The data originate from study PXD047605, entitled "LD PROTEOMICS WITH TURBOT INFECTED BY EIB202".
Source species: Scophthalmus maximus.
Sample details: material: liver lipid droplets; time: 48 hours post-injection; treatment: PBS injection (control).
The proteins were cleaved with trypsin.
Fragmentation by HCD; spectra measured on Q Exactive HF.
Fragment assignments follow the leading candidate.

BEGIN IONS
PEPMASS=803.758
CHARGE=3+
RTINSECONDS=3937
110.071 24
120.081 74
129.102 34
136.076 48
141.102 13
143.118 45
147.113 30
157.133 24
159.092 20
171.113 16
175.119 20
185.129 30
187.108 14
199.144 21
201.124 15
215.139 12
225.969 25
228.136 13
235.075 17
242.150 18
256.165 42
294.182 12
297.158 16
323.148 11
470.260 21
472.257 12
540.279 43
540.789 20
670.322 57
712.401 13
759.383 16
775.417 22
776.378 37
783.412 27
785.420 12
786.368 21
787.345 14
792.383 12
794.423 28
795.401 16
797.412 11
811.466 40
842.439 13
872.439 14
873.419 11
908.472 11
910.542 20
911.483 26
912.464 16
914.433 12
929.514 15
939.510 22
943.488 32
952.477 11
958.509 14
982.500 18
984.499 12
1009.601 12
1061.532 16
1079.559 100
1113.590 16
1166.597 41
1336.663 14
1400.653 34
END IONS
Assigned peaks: 120.081 [imm F] | 129.102 [y1-H2O] | 143.118 [int(LG-CO)] | 147.113 [y1] | 157.133 [a2] | 171.113 [int(LG)] | 185.129 [b2] | 187.108 [int(VS)] | 199.144 [int(VV)] | 228.136 [int(AGV)] | 235.075 [int(SM(+15.99))] | 242.150 [int(LQ)] | 256.165 [b3] | 294.182 [y2] | 297.158 [int(PAQ)] | 540.279 [y10++] | 670.322 [y6] | 712.401 [b8] | 783.412 [y7] | 811.466 [b9] | 910.542 [b10] | 911.483 [y8] | 982.500 [y9] | 1009.601 [b11] | 1061.532 [y10-H2O] | 1079.559 [y10] | 1166.597 [y11] | 1336.663 [y13-CH4SO] | 1400.653 [y13]
Candidate: IAALQSAGVVVSM(+15.99)SPAQLGSTMFK
Assignment confidence: 99%
Intensity explained: 58%; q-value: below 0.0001; Protein: Succinate--CoA ligase [ADP/GDP-forming] subunit alpha, mitochondrial (SUCLG1, A0A6A4T5B8); Protein's organism: Scophthalmus maximus; Measured neutral mass: 2408.252 Da; Order not shown by the fragments: I1-A2, L4-G8, S12-M13, G19-M22